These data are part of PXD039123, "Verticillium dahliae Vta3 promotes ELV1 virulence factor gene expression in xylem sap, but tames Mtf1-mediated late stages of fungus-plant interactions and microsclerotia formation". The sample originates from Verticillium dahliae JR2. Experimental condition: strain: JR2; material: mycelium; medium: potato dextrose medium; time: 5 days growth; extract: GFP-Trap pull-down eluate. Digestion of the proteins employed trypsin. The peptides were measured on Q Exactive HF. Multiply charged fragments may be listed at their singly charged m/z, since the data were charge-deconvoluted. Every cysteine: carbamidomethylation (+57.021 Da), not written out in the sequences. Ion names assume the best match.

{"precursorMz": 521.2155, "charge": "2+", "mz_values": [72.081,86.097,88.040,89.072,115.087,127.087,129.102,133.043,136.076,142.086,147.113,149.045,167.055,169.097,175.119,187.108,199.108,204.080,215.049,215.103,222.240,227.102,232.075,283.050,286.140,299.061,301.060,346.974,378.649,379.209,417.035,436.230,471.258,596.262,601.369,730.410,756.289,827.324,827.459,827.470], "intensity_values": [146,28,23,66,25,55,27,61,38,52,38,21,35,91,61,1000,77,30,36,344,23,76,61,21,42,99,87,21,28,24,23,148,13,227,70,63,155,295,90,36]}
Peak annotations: 72.08 [Imm-V] | 88.04 [a1] | 133.04 [Imm-C(cam)] | 175.12 [y1] | 187.11 [a2] | 204.08 [internal AC-28] | 215.10 [b2] | 232.08 [internal AC] | 286.14 [b3] | 378.65 [y6^2] | 379.21 [y3] | 436.23 [y4] | 596.26 [y5] | 756.29 [y6] | 827.32 [y7]
Call: DVACCGGFR (secure, 99%)
Modified residues: only the fixed ones
Theoretical neutral mass: 1040.4168 Da
Share of listed intensity explained: 69%
Cleavages seen: 6 of 8
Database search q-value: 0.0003
Observed mass: 1040.416 Da
Order not shown by the fragments: D1-V2, G7-F8